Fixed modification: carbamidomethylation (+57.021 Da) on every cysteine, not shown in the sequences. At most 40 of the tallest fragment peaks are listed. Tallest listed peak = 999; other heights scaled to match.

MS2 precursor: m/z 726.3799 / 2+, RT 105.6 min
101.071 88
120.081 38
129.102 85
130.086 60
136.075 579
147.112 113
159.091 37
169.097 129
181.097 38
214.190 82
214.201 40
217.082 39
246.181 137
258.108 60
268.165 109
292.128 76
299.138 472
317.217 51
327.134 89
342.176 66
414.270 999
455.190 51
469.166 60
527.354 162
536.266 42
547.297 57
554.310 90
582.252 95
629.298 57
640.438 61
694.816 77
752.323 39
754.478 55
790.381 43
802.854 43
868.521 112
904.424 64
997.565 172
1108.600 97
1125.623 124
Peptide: YYQENNLLPAVK
Chance of being right: 0.99
Other possibilities: none
Mass error: -0.3 ppm | Share of listed intensity explained: 83% | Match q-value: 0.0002 | Neutral mass: 1450.745 Da
Peak annotations: 414.270 y4, 136.075 immonium Y, 299.138 a2, 997.565 y9, 527.354 y5, 246.181 y2, 169.097 int(PA), 1125.623 y10, 147.112 y1, 868.521 y8, 268.165 int(PAV), 1108.600 y10-17, 554.310 y10-18^2+, 327.134 b2, 101.071 immonium Q, 129.102 y1-18, 292.128 int(YQ), 342.176 int(NNL), 640.438 y6, 130.086 y1-17, 258.108 int(QE), 754.478 y7, 317.217 y3, 455.190 b3

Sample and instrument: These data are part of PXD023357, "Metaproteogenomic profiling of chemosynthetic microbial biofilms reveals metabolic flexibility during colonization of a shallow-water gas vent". Sample details: organism: microbial mat metagenome (Epsilon- and Gammaproteobacteria); material: filamentous microbial biofilm; setting: shallow-water marine gas vent, about 3 m depth; extract: total protein, Laemmli buffer and urea, in-gel trypsin digest; method: label-free nanoLC-MS/MS, C18, Q Exactive HF, data-dependent acquisition. The sample was digested using trypsin.